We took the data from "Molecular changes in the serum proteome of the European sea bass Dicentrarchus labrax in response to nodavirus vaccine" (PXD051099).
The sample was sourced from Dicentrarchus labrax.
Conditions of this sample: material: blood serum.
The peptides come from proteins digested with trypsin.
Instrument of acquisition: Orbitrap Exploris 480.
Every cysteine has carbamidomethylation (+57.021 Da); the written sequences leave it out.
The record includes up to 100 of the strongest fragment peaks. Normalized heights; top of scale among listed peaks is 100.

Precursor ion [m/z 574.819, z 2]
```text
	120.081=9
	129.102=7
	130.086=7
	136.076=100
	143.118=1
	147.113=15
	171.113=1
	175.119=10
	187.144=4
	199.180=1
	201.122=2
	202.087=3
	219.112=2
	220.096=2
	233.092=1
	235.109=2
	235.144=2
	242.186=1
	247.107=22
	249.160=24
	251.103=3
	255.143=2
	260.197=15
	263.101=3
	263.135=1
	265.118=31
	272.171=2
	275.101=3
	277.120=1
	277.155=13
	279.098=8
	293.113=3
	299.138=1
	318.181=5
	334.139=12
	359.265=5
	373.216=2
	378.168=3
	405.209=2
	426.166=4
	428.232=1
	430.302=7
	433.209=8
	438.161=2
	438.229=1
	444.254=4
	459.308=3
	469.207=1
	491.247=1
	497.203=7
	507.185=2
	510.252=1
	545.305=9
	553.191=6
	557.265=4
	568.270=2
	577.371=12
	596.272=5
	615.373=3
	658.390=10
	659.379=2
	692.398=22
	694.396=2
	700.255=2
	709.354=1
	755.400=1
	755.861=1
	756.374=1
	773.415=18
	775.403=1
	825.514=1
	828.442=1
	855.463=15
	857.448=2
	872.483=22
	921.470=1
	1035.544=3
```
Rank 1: LYVDLTATPR
Reliability: almost certain
Theoretical neutral mass: 1147.6237 Da | Share of listed intensity explained: 46% | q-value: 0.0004 | Neutral mass: 1147.623 Da | Cleavage: one end was not made by the enzyme | Order not shown by the fragments: none
Identified fragments: 175.119 y1 | 272.171 y2 | 373.216 y3 | 444.254 y4 | 545.305 y5 | 658.390 y6 | 773.415 y7 | 872.483 y8 | 1035.544 y9 | 277.155 b2 | 491.247 b4 | 255.143 y2-NH3 | 755.400 y7-H2O | 855.463 y8-NH3 | 428.232 y8-NH3^2 | 249.160 a2 | 378.168 int(YVD) | 136.076 imm(Y)